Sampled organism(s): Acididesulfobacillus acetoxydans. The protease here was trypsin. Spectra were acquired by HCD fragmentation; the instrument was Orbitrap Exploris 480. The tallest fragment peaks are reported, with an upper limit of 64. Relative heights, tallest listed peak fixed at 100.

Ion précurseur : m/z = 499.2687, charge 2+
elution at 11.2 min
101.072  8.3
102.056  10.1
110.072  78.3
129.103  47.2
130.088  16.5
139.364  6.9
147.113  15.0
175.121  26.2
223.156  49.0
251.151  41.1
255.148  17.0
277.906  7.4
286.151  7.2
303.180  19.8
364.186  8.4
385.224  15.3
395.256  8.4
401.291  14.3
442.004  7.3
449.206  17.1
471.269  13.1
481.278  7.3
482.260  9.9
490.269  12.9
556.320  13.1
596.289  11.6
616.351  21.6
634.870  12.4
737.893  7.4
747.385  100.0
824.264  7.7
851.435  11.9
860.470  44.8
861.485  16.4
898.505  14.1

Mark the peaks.
y1 +R 175.12; y2 +Q 303.18; y5 +ALE 616.35; y6 +M 747.39; y7 +L 860.47; b2 +HL 251.15; y2-NH3 286.15; b3-H2O 364.19; a2 223.16; precursor-H2O++ 490.27; immonium Q 101.07; immonium E 102.06; immonium H 110.07

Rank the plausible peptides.
1) HLMALEQR, 0.99